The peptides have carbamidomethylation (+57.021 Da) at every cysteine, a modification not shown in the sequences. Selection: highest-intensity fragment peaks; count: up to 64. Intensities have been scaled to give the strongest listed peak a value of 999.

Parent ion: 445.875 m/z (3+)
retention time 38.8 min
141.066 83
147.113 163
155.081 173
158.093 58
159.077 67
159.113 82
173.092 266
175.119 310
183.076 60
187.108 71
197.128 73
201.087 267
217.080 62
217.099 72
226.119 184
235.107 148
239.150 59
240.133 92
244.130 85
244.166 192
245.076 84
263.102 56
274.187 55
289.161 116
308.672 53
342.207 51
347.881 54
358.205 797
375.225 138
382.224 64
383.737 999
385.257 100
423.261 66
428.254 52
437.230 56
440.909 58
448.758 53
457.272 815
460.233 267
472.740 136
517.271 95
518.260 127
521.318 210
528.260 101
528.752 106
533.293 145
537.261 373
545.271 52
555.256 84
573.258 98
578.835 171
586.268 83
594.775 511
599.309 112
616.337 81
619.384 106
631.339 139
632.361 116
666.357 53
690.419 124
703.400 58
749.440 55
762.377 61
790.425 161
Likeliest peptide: FDENDVRPMGR
Reliability: 99%
Molecular formula: C55H86N18O19S | Calculated mass: 1334.6037 Da | Matched intensity: 32% | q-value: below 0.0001 | Protein match: DNA gyrase subunit A (gyrA, Q1LQH7) | Protein positions: 713-723 | Species: Cupriavidus metallidurans | Order taken from the database: N4-D5, P8-G10
Matched peaks: [(358.205, "y6++"), (594.775, "y10++"), (537.261, "y9++"), (175.119, "y1"), (460.233, "y4"), (235.107, "a2"), (472.740, "y8++"), (599.309, "y5-NH3"), (528.752, "y9-NH3++"), (528.260, "y9-H2O++"), (616.337, "y5"), (158.093, "y1-NH3"), (263.102, "b2"), (308.672, "y5++")]

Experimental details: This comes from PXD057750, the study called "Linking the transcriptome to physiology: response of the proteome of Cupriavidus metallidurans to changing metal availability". Organism(s): Cupriavidus metallidurans CH34. Conditions of this sample: medium: Tris-buffered mineral salt medium with sodium gluconate. The proteins were cleaved with trypsin. Spectra were acquired by HCD fragmentation; the instrument was Orbitrap Exploris 480.